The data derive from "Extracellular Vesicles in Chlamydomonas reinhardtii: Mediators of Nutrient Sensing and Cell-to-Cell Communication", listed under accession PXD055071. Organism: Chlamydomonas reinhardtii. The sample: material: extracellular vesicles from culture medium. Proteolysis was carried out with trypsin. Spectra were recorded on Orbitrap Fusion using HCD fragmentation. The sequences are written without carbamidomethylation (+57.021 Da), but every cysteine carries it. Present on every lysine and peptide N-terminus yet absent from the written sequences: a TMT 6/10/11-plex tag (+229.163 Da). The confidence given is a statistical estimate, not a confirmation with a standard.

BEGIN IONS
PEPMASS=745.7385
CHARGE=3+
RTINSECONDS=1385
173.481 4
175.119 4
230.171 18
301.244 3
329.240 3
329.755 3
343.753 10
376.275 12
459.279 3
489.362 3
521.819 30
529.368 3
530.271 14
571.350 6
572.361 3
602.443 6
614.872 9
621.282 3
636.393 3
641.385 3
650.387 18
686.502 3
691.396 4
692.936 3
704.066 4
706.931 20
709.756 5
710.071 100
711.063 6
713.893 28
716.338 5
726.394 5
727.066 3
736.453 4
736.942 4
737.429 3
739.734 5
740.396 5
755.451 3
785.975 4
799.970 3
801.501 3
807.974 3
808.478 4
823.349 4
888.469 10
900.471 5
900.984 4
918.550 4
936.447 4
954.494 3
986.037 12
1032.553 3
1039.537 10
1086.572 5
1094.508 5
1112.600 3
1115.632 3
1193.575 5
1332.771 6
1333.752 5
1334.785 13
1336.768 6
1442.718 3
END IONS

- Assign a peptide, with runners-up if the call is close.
  VKPGSDVSALW(+15.99)CQTGR
Est. probability: 90%

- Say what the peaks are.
  175.119 is y1, 230.171 is intact tag, 301.244 is a1, 329.240 is b1, 343.753 is b2^2, 521.819 is b6^2, 571.350 is b7^2, 614.872 is b8^2, 621.282 is y5, 641.385 is b9-18^2, 650.387 is b9^2, 686.502 is b2, 706.931 is b10^2, 739.734 is precursor-18^3, 807.974 is b11^2, 808.478 is b11^2 13C, 823.349 is y6, 936.447 is y7, 1094.508 is y9, 1193.575 is y10

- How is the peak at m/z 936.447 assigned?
  At m/z 936.447 the ion is y7, which denotes the last 7 residues (LWCQTGR), charge 1+.

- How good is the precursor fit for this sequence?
  Taking 745.7367 as the calculated m/z, the error equals +2.4 ppm.